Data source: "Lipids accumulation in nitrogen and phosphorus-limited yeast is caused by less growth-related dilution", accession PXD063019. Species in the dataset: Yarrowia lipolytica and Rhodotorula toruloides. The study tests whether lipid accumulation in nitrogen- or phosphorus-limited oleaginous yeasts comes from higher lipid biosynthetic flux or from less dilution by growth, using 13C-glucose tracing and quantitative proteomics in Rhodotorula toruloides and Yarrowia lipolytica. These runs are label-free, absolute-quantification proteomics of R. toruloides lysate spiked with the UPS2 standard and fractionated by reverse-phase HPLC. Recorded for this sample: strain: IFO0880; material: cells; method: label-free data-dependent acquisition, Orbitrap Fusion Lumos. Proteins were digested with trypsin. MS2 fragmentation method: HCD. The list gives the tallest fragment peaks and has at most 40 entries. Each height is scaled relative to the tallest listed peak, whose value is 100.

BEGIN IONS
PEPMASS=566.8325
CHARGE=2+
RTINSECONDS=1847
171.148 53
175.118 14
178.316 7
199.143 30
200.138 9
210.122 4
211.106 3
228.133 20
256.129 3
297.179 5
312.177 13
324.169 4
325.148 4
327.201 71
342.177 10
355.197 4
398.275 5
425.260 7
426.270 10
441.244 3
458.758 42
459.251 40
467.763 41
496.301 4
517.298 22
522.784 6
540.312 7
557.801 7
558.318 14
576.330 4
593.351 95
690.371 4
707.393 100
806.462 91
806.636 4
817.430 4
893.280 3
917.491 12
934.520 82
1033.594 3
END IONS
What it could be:
- VVQVNPALHR (firm, 99%)
Modifications: none
Precursor error: -0.7 ppm
Intensity explained: 89%
Bonds covered: 9 of 9
Residues the ladder does not order: none
Peak assignments: 707.393 y6, 593.351 y5, 806.462 y7, 934.520 y8, 327.201 b3, 171.148 a2, 467.763 y8^2, 459.251 y8-17^2, 199.143 b2, 517.298 y9^2, 228.133 internal VQ, 558.318 prec-17^2, 175.118 y1, 312.177 y2, 917.491 y8-17, 342.177 internal QVN, 426.270 b4, 200.138 internal VQ-28, 540.312 b5, 425.260 y3, 297.179 y5^2, 398.275 a4, 496.301 y4, 576.330 y5-17, 690.371 y6-17, 441.244 internal VQVN, 1033.594 y9